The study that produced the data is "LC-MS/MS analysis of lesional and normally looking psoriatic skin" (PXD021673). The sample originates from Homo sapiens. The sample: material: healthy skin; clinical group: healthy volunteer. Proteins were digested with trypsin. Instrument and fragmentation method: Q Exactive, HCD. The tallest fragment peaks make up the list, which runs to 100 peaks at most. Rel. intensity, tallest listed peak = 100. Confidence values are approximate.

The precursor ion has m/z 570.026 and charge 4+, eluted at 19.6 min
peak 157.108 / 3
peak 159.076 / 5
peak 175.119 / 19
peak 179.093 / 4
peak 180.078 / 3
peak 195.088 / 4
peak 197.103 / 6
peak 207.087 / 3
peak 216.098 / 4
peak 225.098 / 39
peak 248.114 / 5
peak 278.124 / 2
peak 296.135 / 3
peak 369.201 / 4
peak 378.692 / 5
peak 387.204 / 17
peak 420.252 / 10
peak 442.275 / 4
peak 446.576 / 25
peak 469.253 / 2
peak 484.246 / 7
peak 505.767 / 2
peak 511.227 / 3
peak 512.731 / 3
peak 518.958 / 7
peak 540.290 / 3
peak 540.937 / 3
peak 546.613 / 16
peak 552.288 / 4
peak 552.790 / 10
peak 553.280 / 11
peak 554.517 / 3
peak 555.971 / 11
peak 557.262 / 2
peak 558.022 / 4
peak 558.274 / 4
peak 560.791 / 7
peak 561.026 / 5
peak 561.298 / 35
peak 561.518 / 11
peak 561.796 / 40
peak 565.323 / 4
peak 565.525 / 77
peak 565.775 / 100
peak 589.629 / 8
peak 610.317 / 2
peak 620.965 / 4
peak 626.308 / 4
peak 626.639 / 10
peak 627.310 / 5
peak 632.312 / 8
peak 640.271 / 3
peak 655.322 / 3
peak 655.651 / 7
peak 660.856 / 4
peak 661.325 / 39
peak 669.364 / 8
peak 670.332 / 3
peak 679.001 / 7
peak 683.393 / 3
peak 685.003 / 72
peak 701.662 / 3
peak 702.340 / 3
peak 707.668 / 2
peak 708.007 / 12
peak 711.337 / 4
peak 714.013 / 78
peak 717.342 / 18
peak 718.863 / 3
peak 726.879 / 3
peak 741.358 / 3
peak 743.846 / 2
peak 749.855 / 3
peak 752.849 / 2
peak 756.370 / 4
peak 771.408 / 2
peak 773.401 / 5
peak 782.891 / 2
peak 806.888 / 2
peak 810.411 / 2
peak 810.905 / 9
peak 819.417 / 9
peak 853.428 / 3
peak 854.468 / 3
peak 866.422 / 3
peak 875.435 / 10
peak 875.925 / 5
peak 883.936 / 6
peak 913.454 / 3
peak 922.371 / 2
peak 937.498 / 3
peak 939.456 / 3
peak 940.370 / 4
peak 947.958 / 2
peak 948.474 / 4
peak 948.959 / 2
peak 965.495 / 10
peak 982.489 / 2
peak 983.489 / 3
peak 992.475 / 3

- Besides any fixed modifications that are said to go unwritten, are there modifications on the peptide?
  No.

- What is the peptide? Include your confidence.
  HSASQEGQDTIRGHPGSSRGGR (0.99)

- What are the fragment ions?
  565.775 [parent-NH3++++] | 714.013 [y21+++] | 565.525 [parent-H2O++++] | 685.003 [y20+++] | 225.098 [b2] | 661.325 [y19+++] | 446.576 [y13+++] | 175.119 [y1] | 387.204 [y8++] | 546.613 [y16+++] | 810.905 [y16-NH3++] | 819.417 [y16++] | 669.364 [y13++] | 632.312 [y18+++] | 589.629 [y17+++] | 484.246 [y10++] | 883.936 [y17++] | 197.103 [a2] | 378.692 [y8-NH3++] | 773.401 [y8] | 159.076 [int. SA] | 940.370 [b9] | 195.088 [int. GH] | 756.370 [y8-NH3] | 216.098 [int. SQ] | 296.135 [b3] | 640.271 [b6] | 207.087 [b2-H2O] | 939.456 [y18-NH3++] | 511.227 [b5] | 726.879 [y14++] | 157.108 [y1-H2O] | 701.662 [b21+++] | 752.849 [b14++] | 278.124 [b3-H2O] | 922.371 [b9-H2O] | 947.958 [y18++] | 810.411 [y16-H2O++] | 743.846 [b14-H2O++]

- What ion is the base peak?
  The ion parent-NH3++++ gives the peak at m/z 565.775; it corresponds to the whole peptide after loss of ammonia.

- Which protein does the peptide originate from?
  Filaggrin (FLG, P20930), residues 506 to 527.

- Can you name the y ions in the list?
  y1, y8, y10, y13, y14, y16, y17, y18, y19, y20 and y21.

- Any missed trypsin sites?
  missed=2; after R12 and R19.